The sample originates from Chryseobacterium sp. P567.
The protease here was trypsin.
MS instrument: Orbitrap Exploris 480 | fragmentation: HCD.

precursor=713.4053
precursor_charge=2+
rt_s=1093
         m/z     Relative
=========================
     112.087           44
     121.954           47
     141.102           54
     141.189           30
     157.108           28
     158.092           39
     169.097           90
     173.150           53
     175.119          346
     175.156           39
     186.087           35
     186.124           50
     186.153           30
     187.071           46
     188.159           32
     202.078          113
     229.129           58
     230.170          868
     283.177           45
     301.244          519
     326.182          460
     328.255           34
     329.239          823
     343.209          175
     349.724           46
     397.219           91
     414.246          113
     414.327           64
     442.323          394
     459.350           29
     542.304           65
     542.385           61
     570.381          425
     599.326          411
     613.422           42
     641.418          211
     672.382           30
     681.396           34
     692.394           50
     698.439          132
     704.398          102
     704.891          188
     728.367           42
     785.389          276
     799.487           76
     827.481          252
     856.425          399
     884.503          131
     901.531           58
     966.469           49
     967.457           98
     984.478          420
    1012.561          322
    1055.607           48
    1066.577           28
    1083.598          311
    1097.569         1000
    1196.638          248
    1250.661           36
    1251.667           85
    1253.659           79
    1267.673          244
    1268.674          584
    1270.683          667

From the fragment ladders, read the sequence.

The precursor ion (m/z 713.4053, charge 2+) has a neutral mass of 1424.796 Da.

Series: y; read from: C-terminus; start: water plus a proton (19.018):
y1 175.119: +156.101 = R
y3 343.209: +168.090 = maybe A + P; order not shown
y4 414.246: +71.037 = A
y5 542.304: +128.058 = Q
y6 599.326: +57.022 = G
y7 728.367: +129.041 = E
y8 785.389: +57.022 = G
y9 856.425: +71.036 = A
y10 984.478: +128.053 = Q
y11 1097.569: +113.091 = L/I
Remainder from the last y ion to MH+: 328.23 = V with the terminal +229.16

b ions, from the N-terminus, starting at a proton (1.007):
b1 329.239: +328.232 = V with the terminal +229.16
b2 442.323: +113.084 = L/I
b3 570.381: +128.058 = Q
b4 641.418: +71.037 = A
b5 698.439: +57.021 = G
b6 827.481: +129.042 = E
b7 884.503: +57.022 = G
b8 1012.561: +128.058 = Q
b9 1083.598: +71.037 = A
From: last b ion; to: whole peptide (MH+ - H2O); difference: 324.19 = an unresolved gap

Together the steps give [TMT6plex]-VLQAGEGQA(168.090 Da)R, with each open stretch written as its mass. Mass does not tell L from I, so L stands for either.

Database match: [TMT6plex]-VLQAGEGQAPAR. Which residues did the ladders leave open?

168.090 Da is PA, whose residues add up to 168.090.
Peptide mass: 1424.794 Da (calculated).

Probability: 99%
Identified fragments: 1097.569 y11+, 230.170 whole tag, 329.239 b1+, 301.244 a1+, 326.182 y3-NH3+, 570.381 b3+, 984.478 y10+, 599.326 y6+, 856.425 y9+, 442.323 b2+, 175.119 y1+, 1012.561 b8+, 1083.598 b9+, 785.389 y8+, 827.481 b6+, 641.418 b4+, 704.891 p-NH3++, 343.209 y3+, 698.439 b5+, 884.503 b7+, 414.246 y4+, 704.398 p-H2O++, 967.457 y10-NH3+, 397.219 y4-NH3+, 169.097 int AP, 799.487 a6+, 542.304 y5+, 414.327 a2+, 542.385 a3+, 229.129 y2-NH3+, 141.102 int AP-CO, 966.469 y10-H2O+, 1055.607 a9+, 187.071 int GE, 112.087 Imm-R-NH3, 613.422 a4+, 728.367 y7+, 158.092 y1-NH3+, 186.087 int GQ, 157.108 y1-H2O+, 1066.577 b9-NH3+